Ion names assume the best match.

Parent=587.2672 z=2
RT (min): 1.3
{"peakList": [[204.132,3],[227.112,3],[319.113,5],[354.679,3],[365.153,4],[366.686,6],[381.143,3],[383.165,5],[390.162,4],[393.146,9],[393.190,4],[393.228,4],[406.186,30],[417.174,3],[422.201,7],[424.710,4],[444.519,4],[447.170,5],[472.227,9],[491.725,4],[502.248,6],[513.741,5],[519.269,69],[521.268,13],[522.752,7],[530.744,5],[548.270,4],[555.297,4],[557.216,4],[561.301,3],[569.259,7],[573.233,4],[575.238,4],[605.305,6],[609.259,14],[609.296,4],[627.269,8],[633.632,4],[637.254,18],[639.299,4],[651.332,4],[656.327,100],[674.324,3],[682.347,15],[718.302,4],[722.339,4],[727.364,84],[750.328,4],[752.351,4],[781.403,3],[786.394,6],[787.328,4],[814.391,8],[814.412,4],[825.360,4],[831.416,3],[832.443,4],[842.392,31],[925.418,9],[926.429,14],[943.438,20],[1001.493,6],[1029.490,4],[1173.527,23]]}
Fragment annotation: 406.186 y(3) | 519.269 y(4) | 656.327 y(5) | 727.364 y(6) | 842.392 y(7) | 943.438 y(8) | 472.227 y(8)++ | 447.170 b(4) | 502.248 y(4)-NH3 | 639.299 y(5)-NH3 | 825.360 y(7)-NH3 | 513.741 y(9)-H2O++ | 637.254 b(6)-H2O | 1173.527 precursor
Best match: ETTDAHLAC[+57.0215]R
Estimated probability: 99%
Calculated mass: 1172.5244 Da; Intensity explained: 60%; Observed mass: 1172.520 Da

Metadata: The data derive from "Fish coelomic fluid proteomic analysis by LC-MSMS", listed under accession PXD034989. Cleavage enzyme: trypsin. Acquired on timsTOF Pro.